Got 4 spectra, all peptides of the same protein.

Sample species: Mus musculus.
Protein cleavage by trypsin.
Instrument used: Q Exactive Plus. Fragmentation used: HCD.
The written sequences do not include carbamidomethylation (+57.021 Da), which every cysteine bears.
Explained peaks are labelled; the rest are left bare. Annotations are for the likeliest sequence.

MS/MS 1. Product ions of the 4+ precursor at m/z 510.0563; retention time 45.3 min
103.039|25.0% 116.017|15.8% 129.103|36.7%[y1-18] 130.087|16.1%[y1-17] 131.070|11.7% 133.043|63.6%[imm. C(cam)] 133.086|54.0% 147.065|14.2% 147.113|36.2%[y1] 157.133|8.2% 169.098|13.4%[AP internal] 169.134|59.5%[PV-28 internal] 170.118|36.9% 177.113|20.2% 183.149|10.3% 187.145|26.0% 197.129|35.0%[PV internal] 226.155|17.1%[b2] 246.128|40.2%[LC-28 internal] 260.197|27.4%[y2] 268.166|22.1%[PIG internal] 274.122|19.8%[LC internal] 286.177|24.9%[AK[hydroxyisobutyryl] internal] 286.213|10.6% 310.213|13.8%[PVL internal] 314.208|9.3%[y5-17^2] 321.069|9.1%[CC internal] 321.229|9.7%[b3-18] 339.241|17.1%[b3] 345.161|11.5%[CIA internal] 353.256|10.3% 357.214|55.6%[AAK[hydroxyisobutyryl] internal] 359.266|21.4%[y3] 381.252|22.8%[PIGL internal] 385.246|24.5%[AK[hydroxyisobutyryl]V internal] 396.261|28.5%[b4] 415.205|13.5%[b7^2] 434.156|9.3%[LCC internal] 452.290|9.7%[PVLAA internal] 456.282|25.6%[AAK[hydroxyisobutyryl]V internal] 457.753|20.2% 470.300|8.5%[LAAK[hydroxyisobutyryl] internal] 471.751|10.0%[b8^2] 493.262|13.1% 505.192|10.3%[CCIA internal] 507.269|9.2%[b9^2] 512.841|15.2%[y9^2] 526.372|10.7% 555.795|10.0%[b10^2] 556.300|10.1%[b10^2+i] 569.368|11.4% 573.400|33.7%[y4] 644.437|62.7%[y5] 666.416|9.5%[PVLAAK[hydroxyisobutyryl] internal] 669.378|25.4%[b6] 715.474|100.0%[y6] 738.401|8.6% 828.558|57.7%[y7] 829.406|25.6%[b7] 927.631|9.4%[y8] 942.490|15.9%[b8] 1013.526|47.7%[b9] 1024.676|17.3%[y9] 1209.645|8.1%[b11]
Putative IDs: {"KPIGLCCIAPVLAAK[hydroxyisobutyryl]VIK": 0.90}

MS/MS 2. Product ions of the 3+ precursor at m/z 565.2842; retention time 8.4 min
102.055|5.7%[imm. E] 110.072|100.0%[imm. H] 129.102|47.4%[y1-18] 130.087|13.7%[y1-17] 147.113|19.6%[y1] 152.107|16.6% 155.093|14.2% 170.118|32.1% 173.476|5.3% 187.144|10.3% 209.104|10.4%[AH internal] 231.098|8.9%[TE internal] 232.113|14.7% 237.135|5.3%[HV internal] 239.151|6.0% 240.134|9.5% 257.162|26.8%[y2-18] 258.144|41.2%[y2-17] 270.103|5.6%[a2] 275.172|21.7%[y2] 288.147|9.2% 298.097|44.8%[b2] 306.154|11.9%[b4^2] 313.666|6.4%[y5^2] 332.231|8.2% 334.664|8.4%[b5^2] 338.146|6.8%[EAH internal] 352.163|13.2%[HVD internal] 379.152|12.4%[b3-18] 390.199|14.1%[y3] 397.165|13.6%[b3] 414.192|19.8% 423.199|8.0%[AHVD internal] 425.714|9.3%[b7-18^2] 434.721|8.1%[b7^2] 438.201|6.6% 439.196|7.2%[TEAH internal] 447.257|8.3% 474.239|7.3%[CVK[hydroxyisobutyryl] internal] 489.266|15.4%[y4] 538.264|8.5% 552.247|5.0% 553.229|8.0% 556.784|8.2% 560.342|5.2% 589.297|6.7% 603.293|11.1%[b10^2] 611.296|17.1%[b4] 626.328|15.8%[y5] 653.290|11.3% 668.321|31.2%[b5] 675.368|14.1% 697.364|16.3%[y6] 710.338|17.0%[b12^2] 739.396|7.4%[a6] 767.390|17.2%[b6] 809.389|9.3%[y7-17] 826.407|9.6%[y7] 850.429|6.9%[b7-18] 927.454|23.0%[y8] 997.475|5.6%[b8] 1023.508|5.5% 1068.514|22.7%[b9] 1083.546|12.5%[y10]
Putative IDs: {"HCVK[hydroxyisobutyryl]GVTEAHVDQK": 0.90}

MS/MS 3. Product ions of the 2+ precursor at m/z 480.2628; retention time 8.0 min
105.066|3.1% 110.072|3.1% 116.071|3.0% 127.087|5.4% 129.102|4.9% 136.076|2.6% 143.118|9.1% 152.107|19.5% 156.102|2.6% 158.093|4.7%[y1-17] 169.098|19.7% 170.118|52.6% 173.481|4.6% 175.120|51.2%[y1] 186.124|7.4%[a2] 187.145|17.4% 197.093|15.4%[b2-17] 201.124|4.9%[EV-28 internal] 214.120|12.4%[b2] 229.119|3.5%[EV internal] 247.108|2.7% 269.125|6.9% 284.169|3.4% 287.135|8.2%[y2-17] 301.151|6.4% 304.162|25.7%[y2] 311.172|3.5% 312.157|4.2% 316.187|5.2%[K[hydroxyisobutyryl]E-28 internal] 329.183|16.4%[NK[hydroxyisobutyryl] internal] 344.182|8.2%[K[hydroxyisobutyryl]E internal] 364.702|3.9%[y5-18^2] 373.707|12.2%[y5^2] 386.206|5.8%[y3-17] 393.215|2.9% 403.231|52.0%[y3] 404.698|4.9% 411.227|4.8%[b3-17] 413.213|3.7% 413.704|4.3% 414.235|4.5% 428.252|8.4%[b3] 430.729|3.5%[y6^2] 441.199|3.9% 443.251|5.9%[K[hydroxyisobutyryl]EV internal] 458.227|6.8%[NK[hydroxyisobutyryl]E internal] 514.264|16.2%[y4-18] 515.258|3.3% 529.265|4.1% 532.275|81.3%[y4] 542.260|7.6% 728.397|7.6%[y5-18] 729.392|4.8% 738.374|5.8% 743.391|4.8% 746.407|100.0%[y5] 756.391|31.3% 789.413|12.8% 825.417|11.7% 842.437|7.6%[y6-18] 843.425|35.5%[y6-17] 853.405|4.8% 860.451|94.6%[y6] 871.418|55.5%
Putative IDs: {"VNK[hydroxyisobutyryl]EVER": 0.90}

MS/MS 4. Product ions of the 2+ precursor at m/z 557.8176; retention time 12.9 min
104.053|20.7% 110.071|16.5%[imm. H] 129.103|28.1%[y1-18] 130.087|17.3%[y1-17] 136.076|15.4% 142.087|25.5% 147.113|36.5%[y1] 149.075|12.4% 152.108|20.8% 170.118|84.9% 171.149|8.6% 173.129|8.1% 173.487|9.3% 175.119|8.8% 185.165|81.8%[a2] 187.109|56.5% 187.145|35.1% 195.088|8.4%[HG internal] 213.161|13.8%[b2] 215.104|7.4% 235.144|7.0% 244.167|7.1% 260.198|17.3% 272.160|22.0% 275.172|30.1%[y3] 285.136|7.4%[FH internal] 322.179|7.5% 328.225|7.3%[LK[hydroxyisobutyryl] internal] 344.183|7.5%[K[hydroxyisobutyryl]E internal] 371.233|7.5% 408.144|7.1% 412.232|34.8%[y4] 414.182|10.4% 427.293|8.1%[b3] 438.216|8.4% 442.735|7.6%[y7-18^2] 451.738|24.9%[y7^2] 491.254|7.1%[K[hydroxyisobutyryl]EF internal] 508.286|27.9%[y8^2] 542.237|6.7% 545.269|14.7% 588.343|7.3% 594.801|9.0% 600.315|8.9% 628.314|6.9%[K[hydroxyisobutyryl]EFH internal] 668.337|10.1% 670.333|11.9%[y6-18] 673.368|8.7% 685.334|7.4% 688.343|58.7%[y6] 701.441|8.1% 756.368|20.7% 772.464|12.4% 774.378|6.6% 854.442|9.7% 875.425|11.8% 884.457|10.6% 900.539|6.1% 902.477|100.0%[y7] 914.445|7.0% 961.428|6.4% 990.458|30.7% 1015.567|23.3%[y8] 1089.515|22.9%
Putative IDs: {"VLK[hydroxyisobutyryl]EFHGAK": 0.90}

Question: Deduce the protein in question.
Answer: Glutamine amidotransferase-like class 1 domain-containing protein 3, mitochondrial (Gatd3, Q9D172).

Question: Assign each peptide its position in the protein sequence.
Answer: VNKEVER (153-159), VLKEFHGAK (160-168), KPIGLCCIAPVLAAKVIK (169-186), HCVKGVTEAHVDQK (218-231).

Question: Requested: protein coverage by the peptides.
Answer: A total of 48 of 266 residues (18%).